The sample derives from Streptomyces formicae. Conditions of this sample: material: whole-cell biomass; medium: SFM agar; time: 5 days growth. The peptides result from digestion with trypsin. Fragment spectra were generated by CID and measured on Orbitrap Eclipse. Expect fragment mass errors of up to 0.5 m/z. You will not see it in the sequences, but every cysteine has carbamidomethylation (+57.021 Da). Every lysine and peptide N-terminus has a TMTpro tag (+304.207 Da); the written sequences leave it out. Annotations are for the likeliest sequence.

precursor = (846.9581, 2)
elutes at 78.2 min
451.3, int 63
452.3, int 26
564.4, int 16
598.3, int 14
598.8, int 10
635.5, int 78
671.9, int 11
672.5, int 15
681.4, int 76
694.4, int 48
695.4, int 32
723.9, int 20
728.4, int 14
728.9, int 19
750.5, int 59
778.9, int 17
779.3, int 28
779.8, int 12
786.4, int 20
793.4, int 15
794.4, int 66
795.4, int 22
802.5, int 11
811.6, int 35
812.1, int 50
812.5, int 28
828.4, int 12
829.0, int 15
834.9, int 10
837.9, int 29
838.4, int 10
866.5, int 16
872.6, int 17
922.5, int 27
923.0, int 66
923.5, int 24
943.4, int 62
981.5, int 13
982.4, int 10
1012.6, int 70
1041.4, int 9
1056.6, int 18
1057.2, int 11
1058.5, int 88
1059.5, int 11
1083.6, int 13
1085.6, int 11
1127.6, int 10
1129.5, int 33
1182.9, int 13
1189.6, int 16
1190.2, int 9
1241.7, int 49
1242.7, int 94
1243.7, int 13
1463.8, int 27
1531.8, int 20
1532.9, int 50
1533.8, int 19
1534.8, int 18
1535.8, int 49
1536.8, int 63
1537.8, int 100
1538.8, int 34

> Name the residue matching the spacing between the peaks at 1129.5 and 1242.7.
The spacing of 113.2 matches leucine or isoleucine (L/I), whose residue mass is 113.1.

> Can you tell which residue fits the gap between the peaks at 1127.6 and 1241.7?
Peak-to-peak difference 114.1; matches asparagine (N), residue mass 114.0.

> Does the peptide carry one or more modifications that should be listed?
No reportable modification.

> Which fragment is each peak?
- y1, 451.3
- y2, 564.4
- y3, 635.5
- y4, 750.5
- y6, 1012.6
- y7, 1127.6
- y8, 1241.7
- b3, 681.4
- b4, 828.4
- b5, 943.4
- b6, 1058.5
- b7, 1129.5
- b8, 1242.7
- b6-17, 1041.4
- prec-18^2, 837.9
- b6 iso1, 1059.5
- b8 iso1, 1243.7

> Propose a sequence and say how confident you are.
FNDFDDAIK (secure, 99%)

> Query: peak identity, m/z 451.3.
You are looking at y1 at m/z 451.3, which corresponds to the last residue (K), charge 1+.

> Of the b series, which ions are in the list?
b3, b4, b5, b6, b7 and b8.

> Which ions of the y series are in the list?
y1, y2, y3, y4, y6, y7 and y8.

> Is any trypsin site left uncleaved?
No.